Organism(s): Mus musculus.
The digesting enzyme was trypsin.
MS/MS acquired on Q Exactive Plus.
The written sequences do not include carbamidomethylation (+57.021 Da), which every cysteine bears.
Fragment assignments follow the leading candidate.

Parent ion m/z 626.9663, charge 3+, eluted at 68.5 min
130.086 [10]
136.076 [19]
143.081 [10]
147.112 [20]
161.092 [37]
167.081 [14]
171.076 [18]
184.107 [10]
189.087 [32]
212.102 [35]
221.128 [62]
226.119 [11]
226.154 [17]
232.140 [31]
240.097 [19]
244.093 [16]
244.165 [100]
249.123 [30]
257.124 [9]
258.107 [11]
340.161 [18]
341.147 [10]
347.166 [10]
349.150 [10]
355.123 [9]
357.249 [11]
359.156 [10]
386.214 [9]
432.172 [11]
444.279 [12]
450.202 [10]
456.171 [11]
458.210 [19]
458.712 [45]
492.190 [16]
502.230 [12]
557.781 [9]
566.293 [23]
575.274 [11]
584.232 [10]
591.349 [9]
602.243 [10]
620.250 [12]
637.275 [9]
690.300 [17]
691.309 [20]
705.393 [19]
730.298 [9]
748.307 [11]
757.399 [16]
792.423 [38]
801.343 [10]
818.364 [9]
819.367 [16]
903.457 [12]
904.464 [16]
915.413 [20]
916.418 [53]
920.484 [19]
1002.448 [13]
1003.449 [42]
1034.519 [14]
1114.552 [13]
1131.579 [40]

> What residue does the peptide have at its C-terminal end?
Lysine, i.e. K.

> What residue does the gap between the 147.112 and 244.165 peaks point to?
Gap 97.053: proline (P), residue mass 97.053.

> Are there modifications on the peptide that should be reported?
The answer is no.

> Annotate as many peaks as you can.
147.112  y1 +K
244.165  y2 +P
357.249  y3 +L
444.279  y4 +S
591.349  y5 +F
705.393  y6 +N
792.423  y7 +S
920.484  y8 +Q
1034.519  y9 +N
1131.579  y10 +P
566.293  y10²⁺
189.087  b2 +TS
492.190  b5 +STD
620.250  b6 +Q
748.307  b7 +Q
130.086  y1-NH3
226.154  y2-H2O
903.457  y8-NH3
1114.552  y10-NH3
557.781  y10-NH3²⁺
171.076  b2-H2O
258.107  b3-H2O
359.156  b4-H2O
602.243  b6-H2O
730.298  b7-H2O
161.092  a2
184.107  int(PN-CO)
212.102  int(PN)
226.119  int(QP)
244.093  int(DQ)
257.124  int(QQ)
340.161  int(QPN)
349.150  int(SNF)
432.172  int(STDQ)

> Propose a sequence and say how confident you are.
TSSTDQQPNQSNFSLPK (confidence 0.99)
Likely also present: TFSPQDLDDGR [z=2] - y2 232.140, b2 249.123, y3 347.166, y5 575.274, y6 690.300, y7 818.364, y8 915.413, y9 1002.448